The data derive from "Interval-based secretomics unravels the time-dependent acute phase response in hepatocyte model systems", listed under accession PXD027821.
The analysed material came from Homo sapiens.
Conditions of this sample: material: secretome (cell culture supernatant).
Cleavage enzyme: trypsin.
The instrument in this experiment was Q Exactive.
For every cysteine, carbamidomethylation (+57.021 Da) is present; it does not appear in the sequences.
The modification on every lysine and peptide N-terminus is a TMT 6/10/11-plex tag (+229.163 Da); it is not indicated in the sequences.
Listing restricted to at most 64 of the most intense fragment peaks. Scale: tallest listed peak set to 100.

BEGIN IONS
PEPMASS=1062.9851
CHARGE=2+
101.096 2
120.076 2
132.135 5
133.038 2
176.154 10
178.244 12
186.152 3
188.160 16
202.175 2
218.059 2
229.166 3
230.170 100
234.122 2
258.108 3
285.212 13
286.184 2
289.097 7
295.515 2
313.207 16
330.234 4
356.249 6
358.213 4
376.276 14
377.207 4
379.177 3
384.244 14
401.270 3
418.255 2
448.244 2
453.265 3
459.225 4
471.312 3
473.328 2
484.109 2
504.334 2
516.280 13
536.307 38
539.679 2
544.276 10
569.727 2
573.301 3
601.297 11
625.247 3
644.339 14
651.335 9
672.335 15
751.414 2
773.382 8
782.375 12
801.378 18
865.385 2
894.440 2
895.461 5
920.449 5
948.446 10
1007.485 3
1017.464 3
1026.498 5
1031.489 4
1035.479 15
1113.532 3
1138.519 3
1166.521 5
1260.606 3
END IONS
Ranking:
  M(+15.99)ACGAEFSMIMDCK (99%)
Modifications: oxidation on M1
Calculated monoisotopic mass: 2123.9588 Da
Backbone bonds with an ion: 10 of 13
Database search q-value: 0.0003
Protein match: Protein RCC2 (RCC2, Q9P258)
Taxon: Homo sapiens
Residues whose order the peaks leave open: C3-E6
Interpreted peaks: 230.170 = intact tag, 376.276 = y1, 377.207 = b1, 384.244 = b2-64, 448.244 = b2, 536.307 = y2, 544.276 = b3-64, 601.297 = b4-64, 651.335 = y3, 672.335 = b5-64, 782.375 = y4, 801.378 = b6-64, 865.385 = b6, 895.461 = y5, 948.446 = b7-64, 1026.498 = y6, 1035.479 = b8-64, 1113.532 = y7, 1166.521 = b9-64, 1260.606 = y8